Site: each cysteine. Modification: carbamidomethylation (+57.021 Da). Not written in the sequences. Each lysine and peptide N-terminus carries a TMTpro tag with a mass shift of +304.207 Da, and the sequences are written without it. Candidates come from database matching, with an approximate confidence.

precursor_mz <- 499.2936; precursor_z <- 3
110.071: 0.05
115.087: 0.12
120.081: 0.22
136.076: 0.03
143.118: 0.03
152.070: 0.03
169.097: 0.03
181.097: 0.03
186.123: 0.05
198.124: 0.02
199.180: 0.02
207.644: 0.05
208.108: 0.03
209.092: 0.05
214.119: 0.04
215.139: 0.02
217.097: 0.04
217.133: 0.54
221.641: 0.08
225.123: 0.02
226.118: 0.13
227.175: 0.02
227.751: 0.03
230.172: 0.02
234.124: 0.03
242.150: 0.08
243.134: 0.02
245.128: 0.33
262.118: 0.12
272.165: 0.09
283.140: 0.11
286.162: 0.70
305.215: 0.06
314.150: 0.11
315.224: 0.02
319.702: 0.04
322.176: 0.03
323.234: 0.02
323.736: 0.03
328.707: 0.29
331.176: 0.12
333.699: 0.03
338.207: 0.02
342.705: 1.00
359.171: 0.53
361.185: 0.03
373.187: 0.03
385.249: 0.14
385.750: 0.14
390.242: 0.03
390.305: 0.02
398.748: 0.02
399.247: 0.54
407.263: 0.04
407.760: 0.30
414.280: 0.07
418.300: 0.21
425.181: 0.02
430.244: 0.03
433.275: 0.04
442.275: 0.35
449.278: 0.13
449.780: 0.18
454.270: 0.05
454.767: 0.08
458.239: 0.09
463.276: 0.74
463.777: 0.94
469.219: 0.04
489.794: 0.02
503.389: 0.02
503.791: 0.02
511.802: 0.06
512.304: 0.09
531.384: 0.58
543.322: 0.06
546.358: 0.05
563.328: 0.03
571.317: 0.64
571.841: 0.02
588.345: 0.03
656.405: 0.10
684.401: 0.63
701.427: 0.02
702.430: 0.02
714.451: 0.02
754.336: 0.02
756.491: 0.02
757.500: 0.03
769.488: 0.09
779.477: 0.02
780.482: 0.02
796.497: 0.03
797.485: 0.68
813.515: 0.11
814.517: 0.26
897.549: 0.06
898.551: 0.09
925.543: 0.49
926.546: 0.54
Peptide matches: not identified

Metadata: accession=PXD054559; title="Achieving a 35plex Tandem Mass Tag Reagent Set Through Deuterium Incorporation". Organism: Homo sapiens. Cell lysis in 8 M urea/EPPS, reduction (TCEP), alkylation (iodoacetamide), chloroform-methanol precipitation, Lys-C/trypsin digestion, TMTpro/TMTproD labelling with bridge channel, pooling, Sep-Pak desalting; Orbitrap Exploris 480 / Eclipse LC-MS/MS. The sample: material: cells. Digestion enzyme: trypsin. MS2 fragmentation method: HCD.